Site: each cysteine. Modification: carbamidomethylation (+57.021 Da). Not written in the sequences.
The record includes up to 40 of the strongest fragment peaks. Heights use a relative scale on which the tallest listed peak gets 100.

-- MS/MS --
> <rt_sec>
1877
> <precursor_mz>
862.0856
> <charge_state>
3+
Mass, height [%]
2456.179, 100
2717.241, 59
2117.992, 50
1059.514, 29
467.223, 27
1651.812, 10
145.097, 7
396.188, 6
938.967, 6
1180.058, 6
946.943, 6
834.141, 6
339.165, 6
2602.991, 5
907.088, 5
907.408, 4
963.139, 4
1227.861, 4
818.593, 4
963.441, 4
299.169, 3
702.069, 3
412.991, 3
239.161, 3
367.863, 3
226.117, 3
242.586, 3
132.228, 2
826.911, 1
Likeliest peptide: QPSPGSTLSSSRSVELNGFMAFRE
Probability: 60%
Fragment ions: {"226.117": "b2", "339.165": "int. PSPG", "467.223": "b5", "1059.514": "y19^2+", "1180.058": "y22^2+", "2117.992": "y19", "2456.179": "y23"}

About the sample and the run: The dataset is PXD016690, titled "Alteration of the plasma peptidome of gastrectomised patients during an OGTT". Source species: Homo sapiens. Sample conditions: material: blood plasma; extract: acetonitrile precipitation and HLB solid-phase extraction (peptides). Digestion protocol: none (no protease). MS used: Q Exactive.